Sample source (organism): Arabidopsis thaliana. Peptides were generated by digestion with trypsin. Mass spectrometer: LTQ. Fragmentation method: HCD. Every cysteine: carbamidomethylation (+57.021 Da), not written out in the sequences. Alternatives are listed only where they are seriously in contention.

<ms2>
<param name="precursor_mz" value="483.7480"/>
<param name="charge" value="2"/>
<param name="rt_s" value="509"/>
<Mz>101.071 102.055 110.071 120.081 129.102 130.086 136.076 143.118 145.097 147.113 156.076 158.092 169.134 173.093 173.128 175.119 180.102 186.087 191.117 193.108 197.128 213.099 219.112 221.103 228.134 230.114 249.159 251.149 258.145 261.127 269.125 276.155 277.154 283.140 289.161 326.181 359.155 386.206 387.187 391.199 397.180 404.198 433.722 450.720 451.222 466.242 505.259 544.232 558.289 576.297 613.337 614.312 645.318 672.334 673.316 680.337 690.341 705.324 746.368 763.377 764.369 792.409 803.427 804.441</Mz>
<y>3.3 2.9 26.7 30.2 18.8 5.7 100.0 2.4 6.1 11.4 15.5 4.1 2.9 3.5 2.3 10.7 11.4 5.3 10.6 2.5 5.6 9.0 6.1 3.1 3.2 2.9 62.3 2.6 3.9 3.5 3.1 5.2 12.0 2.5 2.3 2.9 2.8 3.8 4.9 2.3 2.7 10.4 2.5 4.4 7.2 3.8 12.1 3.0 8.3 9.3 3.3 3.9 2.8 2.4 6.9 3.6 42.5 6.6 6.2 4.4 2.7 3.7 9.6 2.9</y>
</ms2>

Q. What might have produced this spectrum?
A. {"YLNATQEK": "99%"}

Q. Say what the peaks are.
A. imm(Q) (101.071), imm(E) (102.055), y1-18 (129.102), y1-17 (130.086), imm(Y) (136.076), AT-28 internal (145.097), y1 (147.113), NA-28 internal (158.092), AT internal (173.093), NA internal (186.087), LN internal (228.134), TQ internal (230.114), a2 (249.159), y2-18 (258.145), y2 (276.155), b2 (277.154), TQE internal (359.155), y3-18 (386.206), y3-17 (387.187), b3 (391.199), y4 (505.259), y5-18 (558.289), y5 (576.297), y6-18 (672.334), y6-17 (673.316), y6 (690.341), y7 (803.427)